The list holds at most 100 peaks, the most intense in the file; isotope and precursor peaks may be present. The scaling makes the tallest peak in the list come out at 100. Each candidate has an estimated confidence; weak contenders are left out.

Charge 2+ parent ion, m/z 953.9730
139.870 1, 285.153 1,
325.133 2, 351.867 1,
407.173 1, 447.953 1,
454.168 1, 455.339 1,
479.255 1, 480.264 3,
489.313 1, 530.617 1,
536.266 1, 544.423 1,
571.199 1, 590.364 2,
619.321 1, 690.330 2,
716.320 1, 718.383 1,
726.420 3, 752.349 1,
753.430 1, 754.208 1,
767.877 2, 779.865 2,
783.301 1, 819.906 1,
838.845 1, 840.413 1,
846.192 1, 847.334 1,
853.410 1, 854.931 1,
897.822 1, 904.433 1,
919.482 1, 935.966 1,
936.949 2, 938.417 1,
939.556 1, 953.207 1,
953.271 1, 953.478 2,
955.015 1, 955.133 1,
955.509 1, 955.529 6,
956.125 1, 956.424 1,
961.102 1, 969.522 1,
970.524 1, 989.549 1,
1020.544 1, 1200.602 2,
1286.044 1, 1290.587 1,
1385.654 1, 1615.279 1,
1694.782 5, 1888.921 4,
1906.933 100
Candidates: {"VIHEGTDADGWHTLTVR": "60%"}
Peak identities:
m/z 479.255: b4
m/z 619.321: b6-H2O
m/z 726.420: y6
m/z 752.349: b7
m/z 904.433: y16++
m/z 938.417: b9
m/z 969.522: y8
m/z 1694.782: y15
m/z 1906.933: p

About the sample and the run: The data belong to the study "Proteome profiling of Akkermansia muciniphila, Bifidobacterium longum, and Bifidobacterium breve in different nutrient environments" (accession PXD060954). Sample source (organism): Akkermansia muciniphila ATCC BAA-835. The sample: strain: ATCC BAA-835; treatment: monoculture; medium: BHI base medium; material: cell pellet; time: 24 h. Enzyme: trypsin. Data acquired on timsTOF Pro.